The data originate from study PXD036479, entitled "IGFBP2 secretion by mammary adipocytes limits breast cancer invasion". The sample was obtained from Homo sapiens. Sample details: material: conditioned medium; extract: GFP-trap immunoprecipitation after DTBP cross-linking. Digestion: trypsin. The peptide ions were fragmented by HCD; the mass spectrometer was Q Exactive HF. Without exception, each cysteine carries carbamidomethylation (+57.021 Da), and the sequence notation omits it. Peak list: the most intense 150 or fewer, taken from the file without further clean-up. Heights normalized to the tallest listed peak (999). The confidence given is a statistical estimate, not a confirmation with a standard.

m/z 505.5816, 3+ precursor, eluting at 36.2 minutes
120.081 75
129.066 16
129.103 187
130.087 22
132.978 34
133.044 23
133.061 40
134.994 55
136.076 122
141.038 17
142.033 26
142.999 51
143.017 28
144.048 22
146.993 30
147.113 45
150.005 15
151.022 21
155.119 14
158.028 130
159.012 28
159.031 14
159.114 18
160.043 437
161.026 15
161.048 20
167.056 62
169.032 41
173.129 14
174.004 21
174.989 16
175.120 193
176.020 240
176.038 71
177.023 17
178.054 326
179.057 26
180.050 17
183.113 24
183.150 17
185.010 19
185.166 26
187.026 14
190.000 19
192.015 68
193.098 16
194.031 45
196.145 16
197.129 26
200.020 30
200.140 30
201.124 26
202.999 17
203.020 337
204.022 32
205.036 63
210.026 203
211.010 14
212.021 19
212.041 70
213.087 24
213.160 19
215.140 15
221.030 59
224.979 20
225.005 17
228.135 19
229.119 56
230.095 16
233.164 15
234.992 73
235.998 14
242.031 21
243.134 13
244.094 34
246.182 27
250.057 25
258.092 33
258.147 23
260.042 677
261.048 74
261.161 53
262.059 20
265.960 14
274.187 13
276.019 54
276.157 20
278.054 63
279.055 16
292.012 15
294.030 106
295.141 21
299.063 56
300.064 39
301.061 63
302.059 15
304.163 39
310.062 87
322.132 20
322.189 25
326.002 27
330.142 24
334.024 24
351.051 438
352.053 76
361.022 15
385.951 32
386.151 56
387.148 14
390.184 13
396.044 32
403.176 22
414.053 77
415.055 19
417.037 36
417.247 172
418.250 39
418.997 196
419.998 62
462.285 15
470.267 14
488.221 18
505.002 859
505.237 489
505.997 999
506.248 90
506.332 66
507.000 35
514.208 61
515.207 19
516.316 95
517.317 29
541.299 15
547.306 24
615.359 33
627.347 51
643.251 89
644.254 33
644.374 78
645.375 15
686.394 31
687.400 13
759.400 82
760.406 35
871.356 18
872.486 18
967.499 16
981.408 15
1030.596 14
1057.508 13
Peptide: PCQQELDQVLER
Est. probability: 0.90
Modifications: only the fixed ones
Calculated monoisotopic mass: 1513.7195 Da
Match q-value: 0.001
Species: Homo sapiens
Neutral mass: 1513.723 Da
Peak annotations: 175.12 (y1), 304.16 (y2), 417.25 (y3), 516.32 (y4), 644.37 (y5), 759.40 (y6), 872.49 (y7), 258.09 (b2), 386.15 (b3), 514.21 (b4), 643.25 (b5), 871.36 (b7), 627.35 (y5-17), 981.41 (b8-18), 230.10 (a2), 133.04 (imm C(cam)), 418.25 (y3 M+1), 515.21 (b4 M+1), 517.32 (y4 M+1), 644.25 (b5 M+1), 645.38 (y5 M+1), 760.41 (y6 M+1)